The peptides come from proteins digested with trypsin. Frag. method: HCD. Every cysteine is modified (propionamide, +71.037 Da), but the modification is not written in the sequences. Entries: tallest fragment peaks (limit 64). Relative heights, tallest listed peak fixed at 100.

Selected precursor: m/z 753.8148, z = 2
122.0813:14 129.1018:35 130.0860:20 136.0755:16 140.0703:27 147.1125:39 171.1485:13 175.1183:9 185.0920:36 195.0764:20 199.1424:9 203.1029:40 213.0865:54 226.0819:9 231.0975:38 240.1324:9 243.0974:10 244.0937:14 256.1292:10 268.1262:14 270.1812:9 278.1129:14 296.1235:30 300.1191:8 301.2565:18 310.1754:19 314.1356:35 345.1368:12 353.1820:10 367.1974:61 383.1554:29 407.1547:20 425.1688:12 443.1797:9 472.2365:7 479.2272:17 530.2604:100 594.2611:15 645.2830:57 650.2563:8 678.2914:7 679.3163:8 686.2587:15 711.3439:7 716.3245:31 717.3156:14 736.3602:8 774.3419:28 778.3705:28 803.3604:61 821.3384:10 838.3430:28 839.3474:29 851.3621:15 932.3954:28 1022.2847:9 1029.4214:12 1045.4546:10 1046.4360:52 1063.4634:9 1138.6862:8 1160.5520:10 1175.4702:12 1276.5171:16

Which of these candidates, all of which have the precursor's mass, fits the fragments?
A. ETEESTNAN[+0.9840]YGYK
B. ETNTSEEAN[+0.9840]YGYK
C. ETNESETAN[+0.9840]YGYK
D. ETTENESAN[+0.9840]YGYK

Chosen: D (ETTENESAN[+0.9840]YGYK).

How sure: 0.99
Labelled peaks:
  129.10 y1-H2O
  130.09 y1-NH3
  136.08 immonium Y
  147.11 y1
  203.10 a2
  213.09 b2-H2O
  226.08 int(EN-H2O)
  231.10 b2
  244.09 int(EN)
  310.18 y2
  314.14 b3-H2O
  345.14 int(TEN)
  367.20 y3
  407.15 int(AN[+0.9840]YG)
  443.18 b4-H2O
  530.26 y4
  645.28 y5
  686.26 b6-H2O
  716.32 y6
  803.36 y7
  932.40 y8
  1029.42 y9-NH3
  1046.44 y9
  1175.47 y10
  1276.52 y11